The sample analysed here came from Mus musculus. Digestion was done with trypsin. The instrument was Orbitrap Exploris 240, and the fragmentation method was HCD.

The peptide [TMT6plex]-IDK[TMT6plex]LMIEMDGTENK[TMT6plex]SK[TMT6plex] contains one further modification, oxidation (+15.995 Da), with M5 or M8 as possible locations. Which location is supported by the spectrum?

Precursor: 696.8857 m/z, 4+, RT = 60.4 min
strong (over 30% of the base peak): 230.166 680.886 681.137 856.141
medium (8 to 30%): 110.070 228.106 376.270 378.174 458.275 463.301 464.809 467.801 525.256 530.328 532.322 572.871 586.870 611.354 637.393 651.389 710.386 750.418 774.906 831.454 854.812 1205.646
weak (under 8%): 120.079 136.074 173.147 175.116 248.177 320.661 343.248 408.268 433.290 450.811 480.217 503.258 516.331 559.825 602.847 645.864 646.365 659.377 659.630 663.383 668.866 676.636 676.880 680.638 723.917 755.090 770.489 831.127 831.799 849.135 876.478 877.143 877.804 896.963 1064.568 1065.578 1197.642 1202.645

A modification at M8 accounts for b5++ at 530.328, b6++ at 586.870 and b7++ at 651.389, whereas one at M5 does not. Answer: M8 ([TMT6plex]-IDK[TMT6plex]LMIEM[Oxidation]DGTENK[TMT6plex]SK[TMT6plex]).

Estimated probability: 99%
Peaks accounted for: 230.17 -> whole tag | 343.25 -> b1 | 376.27 -> y1 | 408.27 -> b3++ | 458.28 -> b2 | 463.30 -> y2 | 464.81 -> b4++ | 467.80 -> y4++ | 530.33 -> b5++ | 532.32 -> y5++ | 586.87 -> b6++ | 602.85 -> y7-NH3++ | 611.35 -> y7++ | 651.39 -> b7++ | 668.87 -> y8++ | 680.89 -> precursor-CH4SO++++ | 681.14 -> precursor-CH4SO++++ iso1